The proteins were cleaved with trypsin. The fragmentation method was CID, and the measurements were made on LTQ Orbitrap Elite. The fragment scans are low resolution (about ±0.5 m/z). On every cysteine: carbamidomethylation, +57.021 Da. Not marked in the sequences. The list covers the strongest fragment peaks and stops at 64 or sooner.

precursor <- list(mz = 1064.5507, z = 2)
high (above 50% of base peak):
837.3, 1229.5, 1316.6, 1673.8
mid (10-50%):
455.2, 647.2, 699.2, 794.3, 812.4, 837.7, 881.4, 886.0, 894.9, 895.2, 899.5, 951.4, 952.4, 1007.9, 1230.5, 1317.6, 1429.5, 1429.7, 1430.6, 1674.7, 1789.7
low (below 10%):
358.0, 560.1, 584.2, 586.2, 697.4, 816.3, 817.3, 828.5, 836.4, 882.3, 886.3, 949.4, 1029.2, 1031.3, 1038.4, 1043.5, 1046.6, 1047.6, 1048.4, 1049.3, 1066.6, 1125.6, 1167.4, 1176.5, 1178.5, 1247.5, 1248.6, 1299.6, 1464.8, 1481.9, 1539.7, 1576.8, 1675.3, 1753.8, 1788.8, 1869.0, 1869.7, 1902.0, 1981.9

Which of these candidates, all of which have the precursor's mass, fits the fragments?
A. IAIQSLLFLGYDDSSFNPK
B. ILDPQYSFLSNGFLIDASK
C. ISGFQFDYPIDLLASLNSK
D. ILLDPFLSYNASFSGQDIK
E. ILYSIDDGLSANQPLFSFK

D (ILLDPFLSYNASFSGQDIK). Matches (b and y ions) = 5 for A, 5 for B, 3 for C, 27 for D and 4 for E.

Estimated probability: 99%
Fragment assignments:
y12 1316.6
y15++ 837.3
y15 1673.8
y11 1229.5
y12 isotope 1317.6
y11 isotope 1230.5
y15 isotope 1674.7
y8 881.4
y13 1429.5
b7 812.4
y6 647.2
y9 952.4
y7 794.3
b6 699.2
b4 455.2
b8 899.5
y16++ 894.9
y17++ 951.4
y16-H2O++ 886.0
y18++ 1007.9
y5 560.1
b11 1247.5
b17 1869.0
y3-NH3 358.0
y16 1788.8
y14 1576.8
y8 isotope 882.3
y15-H2O++ 828.5
b16 1753.8
b10 1176.5
y12-NH3 1299.6
b11 isotope 1248.6
b18 1981.9